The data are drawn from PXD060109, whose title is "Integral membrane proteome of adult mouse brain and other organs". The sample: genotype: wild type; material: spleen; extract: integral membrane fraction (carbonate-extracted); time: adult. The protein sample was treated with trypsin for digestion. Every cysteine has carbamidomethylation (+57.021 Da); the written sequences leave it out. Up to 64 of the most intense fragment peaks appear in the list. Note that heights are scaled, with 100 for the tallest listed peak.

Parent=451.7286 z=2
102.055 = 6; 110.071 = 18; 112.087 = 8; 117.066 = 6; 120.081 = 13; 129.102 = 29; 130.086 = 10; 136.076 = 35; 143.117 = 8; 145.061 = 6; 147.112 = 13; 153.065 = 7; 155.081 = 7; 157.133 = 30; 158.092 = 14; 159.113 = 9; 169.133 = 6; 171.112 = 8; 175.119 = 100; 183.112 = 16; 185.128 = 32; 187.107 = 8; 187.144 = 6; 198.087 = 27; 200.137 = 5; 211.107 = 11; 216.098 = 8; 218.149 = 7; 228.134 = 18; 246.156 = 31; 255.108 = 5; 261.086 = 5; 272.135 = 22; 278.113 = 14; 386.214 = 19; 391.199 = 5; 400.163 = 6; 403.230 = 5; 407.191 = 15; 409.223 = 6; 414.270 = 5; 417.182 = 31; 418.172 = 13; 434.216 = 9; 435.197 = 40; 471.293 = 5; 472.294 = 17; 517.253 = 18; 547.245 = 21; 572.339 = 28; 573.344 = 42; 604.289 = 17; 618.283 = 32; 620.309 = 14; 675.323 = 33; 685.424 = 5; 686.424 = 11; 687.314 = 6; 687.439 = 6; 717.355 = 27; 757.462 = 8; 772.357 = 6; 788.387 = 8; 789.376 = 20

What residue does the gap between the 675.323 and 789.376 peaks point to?
The spacing of 114.053 matches asparagine (N), whose residue mass is 114.043.

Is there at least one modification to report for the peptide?
No reportable modification.

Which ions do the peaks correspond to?
175.12 [y1]; 386.21 [y4]; 604.29 [y6]; 675.32 [y7]; 789.38 [y8]; 228.13 [b2]; 517.25 [b5]; 158.09 [y1-NH3]; 211.11 [b2-NH3]; 200.14 [a2]; 112.09 [immonium R-NH3]

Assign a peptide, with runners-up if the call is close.
LNASMGPGR (prob. 0.99)
Further peaks fit a co-eluting peptide: GSAITGPVAK, 2+, precursor 450.76. Ions: 145.06 [b2]; 147.11 [y1]; 216.10 [b3]; 218.15 [y2]; 414.27 [y4]; 471.29 [y5]; 572.34 [y6]; 685.42 [y7]